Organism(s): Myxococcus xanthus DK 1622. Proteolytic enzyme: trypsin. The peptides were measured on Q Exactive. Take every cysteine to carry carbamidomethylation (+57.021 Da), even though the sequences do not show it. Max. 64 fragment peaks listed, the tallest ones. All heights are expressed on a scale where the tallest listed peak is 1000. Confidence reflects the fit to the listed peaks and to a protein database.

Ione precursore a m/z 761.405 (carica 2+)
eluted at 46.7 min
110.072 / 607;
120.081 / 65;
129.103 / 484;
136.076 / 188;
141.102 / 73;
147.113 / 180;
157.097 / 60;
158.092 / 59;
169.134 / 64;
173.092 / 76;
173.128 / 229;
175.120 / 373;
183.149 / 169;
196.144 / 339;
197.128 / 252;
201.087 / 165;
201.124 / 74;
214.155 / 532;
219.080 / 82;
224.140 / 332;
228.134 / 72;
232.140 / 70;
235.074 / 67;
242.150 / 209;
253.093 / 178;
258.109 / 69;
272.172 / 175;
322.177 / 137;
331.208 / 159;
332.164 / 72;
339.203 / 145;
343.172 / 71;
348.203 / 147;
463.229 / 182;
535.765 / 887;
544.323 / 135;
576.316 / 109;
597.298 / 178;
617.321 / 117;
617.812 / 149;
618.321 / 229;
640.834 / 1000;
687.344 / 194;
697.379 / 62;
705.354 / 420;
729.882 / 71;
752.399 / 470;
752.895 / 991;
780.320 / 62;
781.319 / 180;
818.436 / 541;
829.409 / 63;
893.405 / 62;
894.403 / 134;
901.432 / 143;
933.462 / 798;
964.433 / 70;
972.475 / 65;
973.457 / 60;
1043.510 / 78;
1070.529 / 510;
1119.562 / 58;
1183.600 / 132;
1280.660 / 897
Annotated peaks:
y1+: 175.120
y2+: 232.140
y3+: 331.208
y6+: 618.321
y7+: 705.354
y8+: 818.436
y9+: 933.462
y10+: 1070.529
y10++: 535.765
y11+: 1183.600
y12+: 1280.660
y12++: 640.834
y13++: 697.379
b2+: 242.150
b3+: 339.203
y1-NH3+: 158.092
b2-H2O+: 224.140
b3-NH3+: 322.177
b6-NH3+: 687.344
a2+: 214.155
parent-H2O++: 752.399
parent-NH3++: 752.895
internal VG-CO: 129.103
internal VG: 157.097
internal LS-CO: 173.128
internal LS: 201.124
internal HD: 253.093
internal PLH: 348.203
internal PLHD: 463.229
internal PLHDL: 576.316
Imm-H: 110.072
Peptide call: QLPLHDLSASEVGR
Probability: 99%
Could also be: none found
Modified residues: none; Chemical formula: C65H108N20O22; Theoretical neutral mass: 1520.7947 Da; Explained intensity: 75%; Bond coverage: 11 of 13; Protein: Transcriptional regulator, LuxR family (MXAN_6889, Q1CX69); Position in protein: 119-132; Species: Myxococcus xanthus; Neutral mass: 1520.795 Da; Residues the ladder does not order: A9-E11